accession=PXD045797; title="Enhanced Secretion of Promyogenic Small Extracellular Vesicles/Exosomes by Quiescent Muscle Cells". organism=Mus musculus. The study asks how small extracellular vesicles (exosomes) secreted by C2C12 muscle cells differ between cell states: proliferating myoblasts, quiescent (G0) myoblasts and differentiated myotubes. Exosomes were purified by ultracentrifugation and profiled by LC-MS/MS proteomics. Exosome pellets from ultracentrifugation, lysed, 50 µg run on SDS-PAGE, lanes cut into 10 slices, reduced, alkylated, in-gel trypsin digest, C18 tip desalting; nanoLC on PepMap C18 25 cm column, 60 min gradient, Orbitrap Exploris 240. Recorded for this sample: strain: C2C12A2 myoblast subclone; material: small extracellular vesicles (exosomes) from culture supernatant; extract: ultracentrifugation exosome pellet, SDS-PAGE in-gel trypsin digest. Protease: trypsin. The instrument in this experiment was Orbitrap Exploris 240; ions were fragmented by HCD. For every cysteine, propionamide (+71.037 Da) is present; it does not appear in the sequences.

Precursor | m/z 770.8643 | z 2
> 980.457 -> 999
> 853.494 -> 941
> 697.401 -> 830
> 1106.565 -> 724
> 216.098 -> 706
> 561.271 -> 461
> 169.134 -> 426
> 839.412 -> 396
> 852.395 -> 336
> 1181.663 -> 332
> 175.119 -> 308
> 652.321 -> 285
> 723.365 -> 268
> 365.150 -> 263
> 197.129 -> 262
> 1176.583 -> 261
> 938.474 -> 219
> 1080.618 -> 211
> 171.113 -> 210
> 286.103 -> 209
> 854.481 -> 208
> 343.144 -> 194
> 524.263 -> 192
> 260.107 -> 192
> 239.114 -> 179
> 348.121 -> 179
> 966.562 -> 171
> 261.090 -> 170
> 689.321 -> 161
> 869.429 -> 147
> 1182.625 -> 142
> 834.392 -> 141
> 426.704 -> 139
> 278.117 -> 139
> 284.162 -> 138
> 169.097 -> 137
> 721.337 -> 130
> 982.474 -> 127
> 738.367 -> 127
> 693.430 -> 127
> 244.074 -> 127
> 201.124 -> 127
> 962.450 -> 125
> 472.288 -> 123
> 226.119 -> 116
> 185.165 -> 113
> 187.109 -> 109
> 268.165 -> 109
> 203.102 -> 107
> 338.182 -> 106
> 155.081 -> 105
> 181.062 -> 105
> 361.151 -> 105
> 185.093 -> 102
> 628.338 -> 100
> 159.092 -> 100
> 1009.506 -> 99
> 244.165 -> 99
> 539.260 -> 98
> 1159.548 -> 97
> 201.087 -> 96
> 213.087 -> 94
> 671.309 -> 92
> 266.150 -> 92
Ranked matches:
* ESSMPAVTYTPAMR (prob. 0.90)
PTMs: none
Molecular formula: C65H105N17O22S2
Precursor mass error: +5.1 ppm
Matched intensity: 15%
Neutral mass: 1539.714 Da
Peaks accounted for: y1 = 175.119; b3-H2O = 286.103; y6-NH3 = 721.337; y6 = 738.367; y7 = 839.412; y8 = 938.474; y9 = 1009.506; y10 = 1106.565